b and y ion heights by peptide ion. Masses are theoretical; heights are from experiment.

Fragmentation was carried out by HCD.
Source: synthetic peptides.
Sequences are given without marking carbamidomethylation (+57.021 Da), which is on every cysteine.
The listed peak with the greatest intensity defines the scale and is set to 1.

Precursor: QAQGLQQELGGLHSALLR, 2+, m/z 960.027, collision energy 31
175.119   1.00 <y(1)>, 200.103   0.29 <b(2)>, 288.203   0.27 <y(2)>, 328.162   0.39 <b(3)>, 401.287   0.17 <y(3)>
472.324   0.05 <y(4)>, 498.267   0.69 <b(5)>, 518.817   0.02 <y(10)²⁺>, 559.356   0.41 <y(5)>, 583.338   0.04 <y(11)²⁺>
696.415   0.61 <y(6)>, 711.397   0.30 <y(13)²⁺>, 724.368   0.06 <b(14)²⁺>, 754.384   0.07 <b(7)>, 767.939   0.07 <y(14)²⁺>
796.449   0.04 <y(15)²⁺>, 809.499   0.11 <y(7)>, 866.521   0.19 <y(8)>, 883.427   0.02 <b(8)>, 895.997   0.06 <y(17)²⁺>
923.542   0.81 <y(9)>, 996.511   0.05 <b(9)>, 1036.626   0.49 <y(10)>, 1110.554   0.12 <b(11)>, 1165.669   0.46 <y(11)>
1223.638   0.07 <b(12)>, 1293.727   0.60 <y(12)>, 1421.786   0.36 <y(13)>, 1534.870   0.09 <y(14)>, 1591.891   0.08 <y(15)>
1719.950   0.04 <y(16)>, 1744.934   0.03 <b(17)>, 1790.987   0.02 <y(17)>

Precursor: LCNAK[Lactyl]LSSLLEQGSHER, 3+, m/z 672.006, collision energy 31
175.119   1.00 <y(1)>, 304.162   0.09 <y(2)>, 357.170   0.31 <y(6)²⁺>, 441.220   0.32 <y(3)>, 459.202   0.03 <b(4)>
478.233   0.11 <y(8)²⁺>, 528.253   0.14 <y(4)>, 534.775   0.05 <y(9)²⁺>, 578.291   0.08 <y(10)²⁺>, 585.274   0.37 <y(5)>
621.807   0.23 <y(11)²⁺>, 678.349   0.25 <y(12)²⁺>, 713.333   0.16 <y(6)>, 813.926   0.03 <y(14)²⁺>, 842.375   0.37 <y(7)>
859.434   0.05 <b(7)>, 870.947   0.19 <y(15)²⁺>, 950.963   0.04 <y(16)²⁺>, 955.459   0.48 <y(8)>, 1068.543   0.11 <y(9)>
1172.634   0.06 <b(10)>, 1242.607   0.36 <y(11)>, 1355.691   0.20 <y(12)>, 1555.807   0.05 <y(13)>

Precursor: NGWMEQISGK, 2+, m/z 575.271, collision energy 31
147.113   0.14 <y(1)>, 172.072   0.24 <b(2)>, 204.134   0.19 <y(2)>, 291.166   0.44 <y(3)>, 358.151   0.54 <b(3)>
396.700   0.02 <y(7)²⁺>, 404.250   0.12 <y(4)>, 489.191   0.01 <b(4)>, 489.739   0.03 <y(8)²⁺>, 518.250   0.01 <y(9)²⁺>
532.309   0.26 <y(5)>, 618.234   0.02 <b(5)>, 661.352   0.51 <y(6)>, 746.293   0.01 <b(6)>, 792.392   1.00 <y(7)>
859.377   0.01 <b(7)>, 978.471   0.16 <y(8)>, 1035.493   0.09 <y(9)>

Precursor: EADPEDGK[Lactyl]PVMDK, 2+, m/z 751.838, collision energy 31
147.113   0.31 <y(1)>, 201.087   0.24 <b(2)>, 262.140   0.34 <y(2)>, 316.114   0.34 <b(3)>, 393.180   0.42 <y(3)>
395.212   0.01 <y(6)²⁺>, 481.237   0.03 <y(8)²⁺>, 492.249   0.04 <y(4)>, 542.209   0.02 <b(5)>, 589.301   0.92 <y(5)>
594.284   1.00 <y(10)²⁺>, 651.798   0.11 <y(11)²⁺>, 714.258   0.01 <b(7)>, 789.417   0.06 <y(6)>, 846.439   0.27 <y(7)>
914.374   0.06 <b(8)>, 961.466   0.47 <y(8)>, 1011.427   0.15 <b(9)>, 1090.509   0.23 <y(9)>, 1110.495   0.02 <b(10)>
1187.561   0.48 <y(10)>, 1302.588   0.05 <y(11)>, 1373.625   0.01 <y(12)>

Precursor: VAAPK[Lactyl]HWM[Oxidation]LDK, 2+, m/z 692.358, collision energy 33
147.113   0.18 <y(1)>, 171.113   1.00 <b(2)>, 242.150   0.18 <b(3)>, 262.140   0.19 <y(2)>, 339.203   0.01 <b(4)>
375.224   0.10 <y(3)>, 423.202   0.02 <y(6)²⁺>, 522.259   0.09 <y(4)>, 523.260   0.11 <y(7)²⁺>, 539.319   0.01 <b(5)>
571.787   0.98 <y(8)²⁺>, 607.305   0.36 <y(9)²⁺>, 642.824   0.08 <y(10)²⁺>, 676.378   0.05 <b(6)>, 708.339   0.20 <y(5)>
845.397   0.32 <y(6)>, 862.457   0.04 <b(7)>, 1009.492   0.05 <b(8)>, 1045.514   0.09 <y(7)>, 1122.576   0.02 <b(9)>
1142.566   0.57 <y(8)>, 1213.603   0.13 <y(9)>, 1237.603   0.02 <b(10)>, 1284.641   0.03 <y(10)>

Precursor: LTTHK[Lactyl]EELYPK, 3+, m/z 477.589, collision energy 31
147.113   0.67 <y(1)>, 215.139   0.09 <b(2)>, 244.166   1.00 <y(2)>, 407.229   0.19 <y(3)>, 489.761   0.07 <y(7)²⁺>
520.313   0.01 <y(4)>, 558.290   0.28 <y(8)²⁺>, 608.814   0.31 <y(9)²⁺>, 642.827   0.02 <b(10)²⁺>, 649.356   0.07 <y(5)>
653.362   0.01 <b(5)>, 659.338   0.44 <y(10)²⁺>, 778.398   0.17 <y(6)>, 782.404   0.04 <b(6)>, 911.447   0.12 <b(7)>
978.514   0.16 <y(7)>, 1024.531   0.05 <b(8)>, 1115.573   0.01 <y(8)>, 1187.594   0.01 <b(9)>

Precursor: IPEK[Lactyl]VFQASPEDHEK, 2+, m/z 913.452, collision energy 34
147.113   0.08 <y(1)>, 211.144   0.18 <b(2)>, 276.155   0.06 <y(2)>, 340.187   0.07 <b(3)>, 413.214   0.52 <y(3)>
528.241   0.14 <y(4)>, 540.303   0.36 <b(4)>, 639.371   0.21 <b(5)>, 754.337   0.71 <y(6)>, 841.369   0.52 <y(7)>
856.910   0.18 <y(14)²⁺>, 912.406   0.46 <y(8)>, 1040.464   0.17 <y(9)>, 1187.533   1.00 <y(10)>, 1286.601   0.46 <y(11)>
1486.717   0.10 <y(12)>, 1615.760   0.12 <y(13)>

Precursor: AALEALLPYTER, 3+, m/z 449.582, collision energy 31
143.081   0.08 <b(2)>, 175.119   0.29 <y(1)>, 203.108   0.02 <y(3)²⁺>, 256.166   0.11 <b(3)>, 304.162   0.01 <y(2)>
333.166   0.52 <y(5)²⁺>, 385.208   0.15 <b(4)>, 389.708   0.01 <y(6)²⁺>, 405.209   0.28 <y(3)>, 446.250   0.02 <y(7)²⁺>
456.245   0.25 <b(5)>, 568.273   0.30 <y(4)>, 569.329   0.24 <b(6)>, 665.325   1.00 <y(5)>, 682.413   0.06 <b(7)>
778.409   0.04 <y(6)>, 779.466   0.01 <b(8)>, 891.493   0.06 <y(7)>, 962.531   0.06 <y(8)>, 1091.573   0.01 <y(9)>

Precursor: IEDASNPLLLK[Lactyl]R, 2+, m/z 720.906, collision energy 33
175.119   0.29 <y(1)>, 243.134   0.18 <b(2)>, 358.161   0.17 <b(3)>, 375.235   0.12 <y(2)>, 406.274   0.04 <y(6)²⁺>
429.198   0.05 <b(4)>, 488.319   0.20 <y(3)>, 516.230   0.02 <b(5)>, 601.403   0.17 <y(4)>, 714.487   0.07 <y(5)>
811.540   1.00 <y(6)>, 925.583   0.27 <y(7)>, 1012.615   0.36 <y(8)>, 1083.652   0.16 <y(9)>, 1198.679   0.41 <y(10)>
1327.722   0.09 <y(11)>

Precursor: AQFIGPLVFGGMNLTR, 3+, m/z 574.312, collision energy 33
175.119   0.11 <y(1)>, 200.103   0.23 <b(2)>, 276.167   0.09 <y(2)>, 347.171   0.19 <b(3)>, 389.251   0.07 <y(3)>
448.226   0.06 <y(8)²⁺>, 460.255   0.03 <b(4)>, 503.294   0.17 <y(4)>, 517.277   0.13 <b(5)>, 602.829   0.02 <y(11)²⁺>
614.330   0.07 <b(6)>, 634.334   0.09 <y(5)>, 691.356   0.33 <y(6)>, 727.414   0.12 <b(7)>, 748.377   1.00 <y(7)>
826.482   0.06 <b(8)>, 895.445   0.81 <y(8)>, 994.514   0.14 <y(9)>, 1107.598   0.03 <y(10)>, 1261.672   0.06 <y(12)>

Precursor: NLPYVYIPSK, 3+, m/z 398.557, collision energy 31
147.113   0.41 <y(1)>, 166.102   0.11 <y(3)²⁺>, 222.644   0.01 <y(4)²⁺>, 228.134   0.15 <b(2)>, 234.145   0.35 <y(2)>
325.187   0.23 <b(3)>, 331.198   1.00 <y(3)>, 444.282   0.07 <y(4)>, 483.768   0.02 <y(8)²⁺>, 488.250   0.06 <b(4)>
587.319   0.16 <b(5)>, 607.345   0.23 <y(5)>, 706.413   0.09 <y(6)>, 750.382   0.11 <b(6)>, 863.466   0.05 <b(7)>
869.477   0.04 <y(7)>

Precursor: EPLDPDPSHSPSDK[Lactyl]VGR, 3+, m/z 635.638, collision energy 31
175.119   0.28 <y(1)>, 227.103   0.05 <b(2)>, 232.140   0.05 <y(2)>, 266.166   0.01 <y(4)²⁺>, 331.209   0.06 <y(3)>
340.187   0.01 <b(3)>, 367.196   0.03 <y(6)²⁺>, 415.722   0.06 <y(7)²⁺>, 527.767   0.09 <y(9)²⁺>, 531.325   0.09 <y(4)>
552.266   0.05 <b(5)>, 571.283   0.10 <y(10)²⁺>, 619.810   0.72 <y(11)²⁺>, 630.281   0.03 <b(12)²⁺>, 646.352   0.05 <y(5)>
667.293   0.03 <b(6)>, 677.323   0.08 <y(12)²⁺>, 725.850   1.00 <y(13)²⁺>, 733.384   0.03 <y(6)>, 764.346   0.01 <b(7)>
783.363   0.26 <y(14)²⁺>, 830.437   0.38 <y(7)>, 839.905   0.05 <y(15)²⁺>, 851.378   0.01 <b(8)>, 888.432   0.04 <y(16)²⁺>
917.469   0.18 <y(8)>, 988.437   0.01 <b(9)>, 1054.528   0.06 <y(9)>, 1141.560   0.04 <y(10)>, 1353.639   0.01 <y(12)>

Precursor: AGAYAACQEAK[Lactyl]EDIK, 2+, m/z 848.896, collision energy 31
129.066   0.23 <b(2)>, 147.113   1.00 <y(1)>, 200.103   0.85 <b(3)>, 260.197   0.50 <y(2)>, 363.166   0.66 <b(4)>
375.224   0.23 <y(3)>, 434.203   0.59 <b(5)>, 504.266   0.51 <y(4)>, 505.241   0.11 <b(6)>, 704.383   0.36 <y(5)>
775.420   0.51 <y(6)>, 904.462   0.45 <y(7)>, 1032.521   0.54 <y(8)>, 1192.551   0.06 <y(9)>, 1334.626   0.02 <y(11)>